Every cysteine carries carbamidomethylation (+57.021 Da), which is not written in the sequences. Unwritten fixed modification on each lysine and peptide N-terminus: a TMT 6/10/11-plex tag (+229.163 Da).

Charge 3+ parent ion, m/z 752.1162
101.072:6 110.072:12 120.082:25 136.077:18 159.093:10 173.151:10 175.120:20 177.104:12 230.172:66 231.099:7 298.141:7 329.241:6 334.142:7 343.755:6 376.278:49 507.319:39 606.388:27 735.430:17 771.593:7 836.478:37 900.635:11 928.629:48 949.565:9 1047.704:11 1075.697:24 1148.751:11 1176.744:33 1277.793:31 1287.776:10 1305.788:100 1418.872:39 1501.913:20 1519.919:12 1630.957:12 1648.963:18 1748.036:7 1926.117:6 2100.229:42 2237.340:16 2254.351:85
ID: VKLEFTELTEVMK (prob. 99%)
Monoisotopic mass: 2253.3263 Da
Precursor mass error: +0.2 ppm
Matched intensity: 83%
Cleavages seen: 11 of 12
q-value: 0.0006
What each peak is: 120.082 [imm F], 230.172 [whole tag], 231.099 [internal-TE], 329.241 [b1], 343.755 [b2²⁺], 376.278 [y1], 507.319 [y2], 606.388 [y3], 735.430 [y4], 771.593 [a3], 836.478 [y5], 900.635 [a4], 928.629 [b4], 949.565 [y6], 1047.704 [a5], 1075.697 [b5], 1148.751 [a6], 1176.744 [b6], 1277.793 [a7], 1287.776 [b7-H2O], 1305.788 [b7], 1418.872 [b8], 1501.913 [b9-H2O], 1519.919 [b9], 1630.957 [b10-H2O], 1648.963 [b10], 1748.036 [b11], 1926.117 [y12], 2254.351 [precursor]

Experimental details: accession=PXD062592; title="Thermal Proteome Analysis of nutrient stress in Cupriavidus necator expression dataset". Organism: Cupriavidus necator H16. Recorded for this sample: strain: H16; material: cells. Digest: trypsin. The experiment used Q Exactive as its mass spectrometer. Fragment m/z values are singly charged equivalents where a charge could be assigned, and as recorded otherwise.